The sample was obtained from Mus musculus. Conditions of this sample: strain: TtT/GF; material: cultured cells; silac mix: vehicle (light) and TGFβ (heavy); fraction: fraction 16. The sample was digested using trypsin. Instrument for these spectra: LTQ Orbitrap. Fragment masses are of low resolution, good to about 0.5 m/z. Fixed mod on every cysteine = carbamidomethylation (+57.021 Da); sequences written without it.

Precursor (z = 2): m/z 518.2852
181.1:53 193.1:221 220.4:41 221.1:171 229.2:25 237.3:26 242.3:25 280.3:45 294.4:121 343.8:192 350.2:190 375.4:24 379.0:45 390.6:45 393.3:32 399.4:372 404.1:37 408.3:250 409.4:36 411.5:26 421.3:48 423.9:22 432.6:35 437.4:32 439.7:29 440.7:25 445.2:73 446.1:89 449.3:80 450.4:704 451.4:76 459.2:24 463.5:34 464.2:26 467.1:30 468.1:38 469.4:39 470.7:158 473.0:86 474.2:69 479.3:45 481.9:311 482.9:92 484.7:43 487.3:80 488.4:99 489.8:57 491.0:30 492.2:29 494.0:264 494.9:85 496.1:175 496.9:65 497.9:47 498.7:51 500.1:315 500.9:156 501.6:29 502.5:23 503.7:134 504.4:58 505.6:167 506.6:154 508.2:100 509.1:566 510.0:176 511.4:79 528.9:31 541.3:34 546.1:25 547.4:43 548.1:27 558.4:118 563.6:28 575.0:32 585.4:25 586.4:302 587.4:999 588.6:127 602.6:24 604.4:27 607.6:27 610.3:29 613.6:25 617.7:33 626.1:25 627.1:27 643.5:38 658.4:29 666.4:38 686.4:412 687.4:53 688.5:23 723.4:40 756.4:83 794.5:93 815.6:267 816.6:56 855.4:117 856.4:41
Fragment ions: {"280.3": "y2+ +VR(+6)", "393.3": "y3+ +I", "450.4": "y4+ +G", "587.4": "y5+ +H", "294.4": "y5++", "686.4": "y6+ +V", "343.8": "y6++", "815.6": "y7+ +E", "408.3": "y7++", "221.1": "b2+ +GY", "350.2": "b3+ +E", "449.3": "b4+ +V", "586.4": "b5+ +H", "756.4": "b7+ +GI", "855.4": "b8+ +V", "375.4": "y3-H2O+", "193.1": "a2+", "558.4": "a5+", "509.1": "precursor-H2O++", "451.4": "y4+ isotope", "588.6": "y5+ isotope", "687.4": "y6+ isotope", "816.6": "y7+ isotope", "856.4": "b8+ isotope"}
Likeliest peptide: GYEVHGIVR(+6), 0.99
Calculated mass: 1034.5605 Da
Intensity explained: 50%
Bonds covered: 7 of 8
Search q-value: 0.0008
Protein's organism: Mus musculus